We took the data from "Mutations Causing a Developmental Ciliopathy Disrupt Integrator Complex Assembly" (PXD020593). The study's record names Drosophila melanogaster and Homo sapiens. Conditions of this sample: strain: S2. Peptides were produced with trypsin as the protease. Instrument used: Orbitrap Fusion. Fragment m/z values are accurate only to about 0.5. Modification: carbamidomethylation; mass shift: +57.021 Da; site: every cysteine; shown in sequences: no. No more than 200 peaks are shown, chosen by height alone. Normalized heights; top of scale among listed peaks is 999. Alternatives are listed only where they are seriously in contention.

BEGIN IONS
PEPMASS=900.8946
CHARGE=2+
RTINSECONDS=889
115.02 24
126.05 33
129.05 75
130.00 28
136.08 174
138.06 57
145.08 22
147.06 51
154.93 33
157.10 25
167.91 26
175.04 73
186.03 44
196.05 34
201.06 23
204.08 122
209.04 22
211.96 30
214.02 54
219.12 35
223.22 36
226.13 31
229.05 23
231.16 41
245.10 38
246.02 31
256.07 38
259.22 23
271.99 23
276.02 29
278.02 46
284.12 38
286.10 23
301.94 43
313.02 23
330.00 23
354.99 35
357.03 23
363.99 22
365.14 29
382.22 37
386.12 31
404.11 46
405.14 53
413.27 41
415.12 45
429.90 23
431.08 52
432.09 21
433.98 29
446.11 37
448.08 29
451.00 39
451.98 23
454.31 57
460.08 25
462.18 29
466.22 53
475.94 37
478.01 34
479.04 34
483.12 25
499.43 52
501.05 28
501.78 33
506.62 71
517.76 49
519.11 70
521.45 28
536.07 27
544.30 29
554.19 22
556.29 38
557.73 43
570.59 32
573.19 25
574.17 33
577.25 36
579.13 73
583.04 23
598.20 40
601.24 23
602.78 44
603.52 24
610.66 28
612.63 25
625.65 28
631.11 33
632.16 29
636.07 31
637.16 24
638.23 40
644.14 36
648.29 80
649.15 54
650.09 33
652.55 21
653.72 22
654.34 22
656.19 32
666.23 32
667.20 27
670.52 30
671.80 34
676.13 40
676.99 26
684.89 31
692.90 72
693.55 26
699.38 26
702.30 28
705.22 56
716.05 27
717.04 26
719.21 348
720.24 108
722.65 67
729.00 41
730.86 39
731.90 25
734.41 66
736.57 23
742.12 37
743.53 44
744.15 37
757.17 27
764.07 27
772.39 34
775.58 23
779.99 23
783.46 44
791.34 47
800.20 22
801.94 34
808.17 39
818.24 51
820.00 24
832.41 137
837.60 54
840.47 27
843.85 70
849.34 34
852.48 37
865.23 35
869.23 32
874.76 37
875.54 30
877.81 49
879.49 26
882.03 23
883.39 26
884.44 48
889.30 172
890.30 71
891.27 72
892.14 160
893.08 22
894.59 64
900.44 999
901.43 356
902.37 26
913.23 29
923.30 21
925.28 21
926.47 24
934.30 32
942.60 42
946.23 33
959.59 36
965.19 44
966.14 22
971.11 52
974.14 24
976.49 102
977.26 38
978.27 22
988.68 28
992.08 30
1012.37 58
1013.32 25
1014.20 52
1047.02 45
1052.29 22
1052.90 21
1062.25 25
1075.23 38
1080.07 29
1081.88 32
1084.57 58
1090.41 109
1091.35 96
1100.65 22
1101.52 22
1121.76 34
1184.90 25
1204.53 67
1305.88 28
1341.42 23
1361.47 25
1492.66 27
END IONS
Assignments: {"175.04": "y1 +R", "276.02": "y2 +T", "404.11": "y3 +Q", "519.11": "y4 +D", "648.29": "y5 +E", "719.21": "y6 +A", "832.41": "y7 +I", "889.30": "y8 +G", "976.49": "y9 +S", "1090.41": "y10 +N", "1204.53": "y11 +N", "219.12": "b2 +MS", "382.22": "b3 +Y", "157.10": "y1-H2O", "201.06": "b2-H2O", "363.99": "b3-H2O", "478.01": "b4-H2O", "579.13": "b5-H2O", "808.17": "b7-NH3", "892.14": "precursor-H2O^2", "136.08": "imm Y", "720.24": "y6 isotope", "890.30": "y8 isotope", "1091.35": "y10 isotope"}
Leading candidate: MSYNTNNSGIAEDQTR (confidence 99%)
PTMs: none | Chemical formula: C71H113N23O30S | Mass error: +0.1 ppm | Intensity explained: 22% | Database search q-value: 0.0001 | Observed mass: 1799.775 Da | Residues the ladder does not order: M1-S2, N4-T5